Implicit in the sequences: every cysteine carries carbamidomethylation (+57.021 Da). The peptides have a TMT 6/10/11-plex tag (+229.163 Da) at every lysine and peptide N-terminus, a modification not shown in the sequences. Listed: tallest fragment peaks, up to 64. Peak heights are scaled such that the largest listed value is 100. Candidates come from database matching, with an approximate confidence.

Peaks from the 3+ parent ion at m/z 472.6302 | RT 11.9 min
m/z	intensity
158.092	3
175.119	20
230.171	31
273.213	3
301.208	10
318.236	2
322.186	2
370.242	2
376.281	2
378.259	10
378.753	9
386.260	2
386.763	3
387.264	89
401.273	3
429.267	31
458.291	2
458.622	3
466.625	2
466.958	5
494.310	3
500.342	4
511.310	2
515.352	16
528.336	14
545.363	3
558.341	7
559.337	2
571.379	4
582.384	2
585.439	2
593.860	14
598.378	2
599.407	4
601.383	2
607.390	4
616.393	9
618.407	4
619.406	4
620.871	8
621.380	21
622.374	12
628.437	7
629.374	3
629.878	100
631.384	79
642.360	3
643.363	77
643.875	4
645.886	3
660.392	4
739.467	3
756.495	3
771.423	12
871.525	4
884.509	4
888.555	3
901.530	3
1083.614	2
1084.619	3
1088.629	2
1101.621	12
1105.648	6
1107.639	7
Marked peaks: y1-NH3+ (158.092); y1+ (175.119); tag ion (230.171); a1+ (273.213); b1+ (301.208); y4-NH3++ (378.753); y4++ (387.264); a2+ (401.273); b2+ (429.267); precursor-H2O+++ (466.625); precursor-NH3+++ (466.958); y6++ (494.310); a3+ (500.342); b3-NH3+ (511.310); y2-NH3+ (515.352); b3+ (528.336); y7++ (558.341); internal QLK (599.407); b7++ (621.380); y3-NH3+ (628.437); b4+ (643.363); y4-NH3+ (756.495); b5+ (771.423); y5-NH3+ (871.525); b6+ (884.509); y5+ (888.555)
Interpretation: AQVDQLKR
Confidence: 99%
Theoretical neutral mass: 1414.8662 Da
Error: +1.8 ppm
Matched intensity: 53%
Cleavages seen: 7 of 7
Taxon: Chlamydomonas reinhardtii
Order not fixed by the main ion series: none

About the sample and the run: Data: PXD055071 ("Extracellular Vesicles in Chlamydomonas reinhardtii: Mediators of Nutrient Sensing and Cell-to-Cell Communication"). organism=Chlamydomonas reinhardtii. The study examines extracellular vesicles released by the green microalga Chlamydomonas reinhardtii at different growth stages and under nitrogen depletion. EV proteomes were compared across logarithmic growth, nitrogen depletion and plateau (stationary) stage cultures, each in triplicate. The sample: material: extracellular vesicles from culture medium. Proteolysis: trypsin. The measurements used Orbitrap Fusion as the mass spectrometer and HCD for fragmentation.